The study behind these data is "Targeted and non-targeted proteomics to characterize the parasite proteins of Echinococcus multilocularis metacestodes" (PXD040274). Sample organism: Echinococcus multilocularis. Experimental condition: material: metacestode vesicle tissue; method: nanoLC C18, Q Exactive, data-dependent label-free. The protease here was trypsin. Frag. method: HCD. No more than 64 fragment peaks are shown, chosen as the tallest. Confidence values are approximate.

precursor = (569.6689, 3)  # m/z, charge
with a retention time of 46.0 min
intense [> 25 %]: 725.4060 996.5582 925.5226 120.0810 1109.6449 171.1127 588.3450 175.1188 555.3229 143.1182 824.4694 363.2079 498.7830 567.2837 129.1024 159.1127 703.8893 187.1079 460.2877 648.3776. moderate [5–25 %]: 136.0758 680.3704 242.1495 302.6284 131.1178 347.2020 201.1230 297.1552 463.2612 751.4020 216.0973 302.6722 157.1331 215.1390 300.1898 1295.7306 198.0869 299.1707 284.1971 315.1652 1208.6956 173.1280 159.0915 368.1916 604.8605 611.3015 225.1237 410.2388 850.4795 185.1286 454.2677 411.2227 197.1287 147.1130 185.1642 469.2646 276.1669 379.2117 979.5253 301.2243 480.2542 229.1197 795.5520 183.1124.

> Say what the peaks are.
175.12 is y1+, 276.17 is y2+, 347.20 is y3+, 460.29 is y4+, 588.35 is y5+, 725.41 is y6+, 363.21 is y6++, 824.47 is y7+, 925.52 is y8+, 463.26 is y8++, 996.56 is y9+, 498.78 is y9++, 1109.64 is y10+, 555.32 is y10++, 1208.70 is y11+, 604.86 is y11++, 1295.73 is y12+, 648.38 is y12++, 171.11 is b2+, 284.20 is b3+, 979.53 is y9-NH3+, 703.89 is y13-NH3++, 143.12 is a2+, 157.13 is int(LA-CO), 159.11 is int(SV-CO), 173.13 is int(TV-CO), 183.11 is int(TV-H2O), 185.13 is int(LA), 187.11 is int(SV), 198.09 is int(QS-H2O), 201.12 is int(TV), 216.10 is int(QS), 242.15 is int(LQ), 297.16 is int(QSV-H2O), 299.17 is int(GLQ), 300.19 is int(SVL), 315.17 is int(QSV), 379.21 is int(HQL)

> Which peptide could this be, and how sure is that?
IGLQSVLATVHQLATR (confidence 99%)

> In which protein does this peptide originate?
Talin 2 (EmuJ_001166200, A0A068XTY4), residues 2455 to 2470.

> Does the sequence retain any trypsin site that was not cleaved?
No.

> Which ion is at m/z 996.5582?
m/z 996.5582, ion y9+, the last 9 residues (ATVHQLATR), charge 1+.

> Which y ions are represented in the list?
y1, y2, y3, y4, y5, y6, y7, y8, y9, y10, y11 and y12.